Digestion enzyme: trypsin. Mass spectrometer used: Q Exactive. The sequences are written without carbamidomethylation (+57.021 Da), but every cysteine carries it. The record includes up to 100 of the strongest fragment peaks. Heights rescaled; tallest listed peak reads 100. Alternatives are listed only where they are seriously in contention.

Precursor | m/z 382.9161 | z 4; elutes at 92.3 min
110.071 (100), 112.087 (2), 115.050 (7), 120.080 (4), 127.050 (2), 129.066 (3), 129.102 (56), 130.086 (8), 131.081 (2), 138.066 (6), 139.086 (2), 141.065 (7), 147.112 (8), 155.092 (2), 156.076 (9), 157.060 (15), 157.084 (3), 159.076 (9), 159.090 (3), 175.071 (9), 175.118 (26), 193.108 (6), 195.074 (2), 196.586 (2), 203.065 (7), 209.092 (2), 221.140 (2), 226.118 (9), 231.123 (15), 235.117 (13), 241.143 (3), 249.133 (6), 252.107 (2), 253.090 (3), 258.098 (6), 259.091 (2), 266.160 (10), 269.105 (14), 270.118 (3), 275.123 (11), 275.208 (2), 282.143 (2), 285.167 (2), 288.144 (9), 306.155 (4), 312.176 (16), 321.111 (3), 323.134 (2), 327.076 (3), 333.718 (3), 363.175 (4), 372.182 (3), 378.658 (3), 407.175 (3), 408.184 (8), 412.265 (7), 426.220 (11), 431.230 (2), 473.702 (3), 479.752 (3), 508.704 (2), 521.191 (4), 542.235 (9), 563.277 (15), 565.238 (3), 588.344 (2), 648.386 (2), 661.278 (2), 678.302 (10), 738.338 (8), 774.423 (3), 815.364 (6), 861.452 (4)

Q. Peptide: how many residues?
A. A total of 12 residues.

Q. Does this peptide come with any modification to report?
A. No modifications to list.

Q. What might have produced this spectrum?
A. SDDKHMHDHNHR [99%]

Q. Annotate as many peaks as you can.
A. 110.071 -> immonium H, 112.087 -> immonium R-NH3, 175.071 -> a2, 175.118 -> y1, 203.065 -> b2, 252.107 -> HN internal, 253.090 -> HD internal, 266.160 -> KH internal, 269.105 -> HM internal, 282.143 -> y4++, 312.176 -> y2, 378.658 -> prec-NH3++++, 408.184 -> y6++, 426.220 -> y3, 473.702 -> y7++, 521.191 -> HMHD internal, 542.235 -> y8++, 563.277 -> y4, 565.238 -> b5-H2O, 661.278 -> y5-NH3, 678.302 -> y5, 815.364 -> y6

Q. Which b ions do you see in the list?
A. b2.